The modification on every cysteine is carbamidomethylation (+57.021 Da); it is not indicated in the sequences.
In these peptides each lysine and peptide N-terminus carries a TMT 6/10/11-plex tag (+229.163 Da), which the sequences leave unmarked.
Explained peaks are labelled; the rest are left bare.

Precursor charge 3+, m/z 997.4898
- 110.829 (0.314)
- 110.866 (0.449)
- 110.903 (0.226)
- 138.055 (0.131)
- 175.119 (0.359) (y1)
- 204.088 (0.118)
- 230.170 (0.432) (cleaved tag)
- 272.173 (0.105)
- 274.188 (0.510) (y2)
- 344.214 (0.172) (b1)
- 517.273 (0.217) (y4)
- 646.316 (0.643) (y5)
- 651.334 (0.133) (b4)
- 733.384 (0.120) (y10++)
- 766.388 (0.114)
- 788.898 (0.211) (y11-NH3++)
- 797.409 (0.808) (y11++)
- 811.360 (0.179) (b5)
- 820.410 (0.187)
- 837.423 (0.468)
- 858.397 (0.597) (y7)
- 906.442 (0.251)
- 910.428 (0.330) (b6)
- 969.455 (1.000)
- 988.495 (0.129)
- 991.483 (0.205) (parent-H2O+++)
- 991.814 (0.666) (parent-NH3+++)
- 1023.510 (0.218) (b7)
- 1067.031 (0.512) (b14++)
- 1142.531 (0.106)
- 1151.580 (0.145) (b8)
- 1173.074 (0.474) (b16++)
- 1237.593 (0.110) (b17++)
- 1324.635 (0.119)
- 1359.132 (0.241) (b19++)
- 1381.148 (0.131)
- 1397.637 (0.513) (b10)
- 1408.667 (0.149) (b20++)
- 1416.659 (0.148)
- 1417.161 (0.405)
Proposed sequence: NGSYCVLQMDQSYKPDENEVR
Probability correct: 0.99
Matched intensity: 64%
Cleavages seen: 13 of 20
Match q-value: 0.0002
Protein: Bifunctional purine biosynthesis protein ATIC (Atic, O35567)
Protein positions: 359-379
Organism: Rattus norvegicus

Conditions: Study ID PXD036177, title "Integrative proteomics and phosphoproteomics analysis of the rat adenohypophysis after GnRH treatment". Sample from Rattus norvegicus. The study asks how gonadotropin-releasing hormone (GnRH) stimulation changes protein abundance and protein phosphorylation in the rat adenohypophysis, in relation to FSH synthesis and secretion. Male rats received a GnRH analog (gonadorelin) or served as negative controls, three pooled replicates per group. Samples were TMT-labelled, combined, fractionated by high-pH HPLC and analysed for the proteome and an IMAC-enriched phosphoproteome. Sample details: material: adenohypophysis; multiplexed conditions: negative control and GnRH (gonadorelin) treated. The protein sample was treated with trypsin for digestion. The instrument in this experiment was Q Exactive HF; ions were fragmented by HCD.